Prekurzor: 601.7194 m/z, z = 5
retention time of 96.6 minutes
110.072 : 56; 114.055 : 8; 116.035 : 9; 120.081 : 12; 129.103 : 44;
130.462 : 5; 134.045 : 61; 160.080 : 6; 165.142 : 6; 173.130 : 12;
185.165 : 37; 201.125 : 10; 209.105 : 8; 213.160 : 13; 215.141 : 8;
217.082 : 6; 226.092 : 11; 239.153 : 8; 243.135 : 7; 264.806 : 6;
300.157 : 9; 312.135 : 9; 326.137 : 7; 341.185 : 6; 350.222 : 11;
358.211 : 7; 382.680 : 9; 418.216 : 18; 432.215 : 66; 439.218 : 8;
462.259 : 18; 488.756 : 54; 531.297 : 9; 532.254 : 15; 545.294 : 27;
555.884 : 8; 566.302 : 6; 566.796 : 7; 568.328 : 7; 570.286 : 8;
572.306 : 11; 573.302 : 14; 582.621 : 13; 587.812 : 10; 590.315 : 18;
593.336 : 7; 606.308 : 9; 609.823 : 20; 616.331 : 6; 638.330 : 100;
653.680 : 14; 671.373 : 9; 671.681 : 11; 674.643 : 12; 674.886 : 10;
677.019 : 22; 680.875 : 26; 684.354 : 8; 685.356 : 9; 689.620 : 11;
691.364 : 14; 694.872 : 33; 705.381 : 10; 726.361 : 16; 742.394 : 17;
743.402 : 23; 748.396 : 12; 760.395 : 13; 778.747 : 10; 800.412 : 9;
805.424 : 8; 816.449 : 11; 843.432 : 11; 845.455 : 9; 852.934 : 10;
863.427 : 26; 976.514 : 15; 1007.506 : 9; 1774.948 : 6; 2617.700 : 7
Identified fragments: y_1 = 134.045, y_4 = 462.259, y_5 = 590.315, y_6 = 691.364, y_14²⁺ = 743.402, b_2 = 213.160, b_3 = 350.222, b_6 = 726.361, b_7 = 863.427, b_7²⁺ = 432.215, b_8 = 976.514, b_8²⁺ = 488.756, b_9²⁺ = 545.294, b_10²⁺ = 609.823, b_11²⁺ = 638.330, b_12²⁺ = 694.872, b_13²⁺ = 760.395, b_18³⁺ = 677.019, b_20³⁺ = 748.396, y_1-H2O = 116.035, y_5-H2O = 572.306, y_15-NH3²⁺ = 800.412, b_15-NH3²⁺ = 852.934, a_2 = 185.165, TV-CO internal = 173.130, TV internal = 201.125, HA internal = 209.105, IT internal = 215.141, IE internal = 243.135, IEG internal = 300.157, TQK internal = 358.211, immonium H = 110.072, immonium F = 120.081
Sequence: VIHDNFHIIEGLMTTVHAITATQKTVD
Conf.: very strong, 99%
Next best: n/a
Molecular formula: C133H214N36O41S | Monoisotopic mass: 3003.5488 Da | Mass error: +3.9 ppm | Share of listed intensity explained: 61% | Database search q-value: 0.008 | Taxon: Pogona vitticeps | Measured neutral mass: 3003.561 Da | Cleavage: one end was not made by the enzyme

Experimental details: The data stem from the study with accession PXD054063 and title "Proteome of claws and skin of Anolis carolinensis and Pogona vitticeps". Species listed for the study: Anolis carolinensis and Pogona vitticeps. Sample conditions: material: back skin. Cleaved with trypsin. MS2 spectra: HCD, acquired on Orbitrap Exploris 480.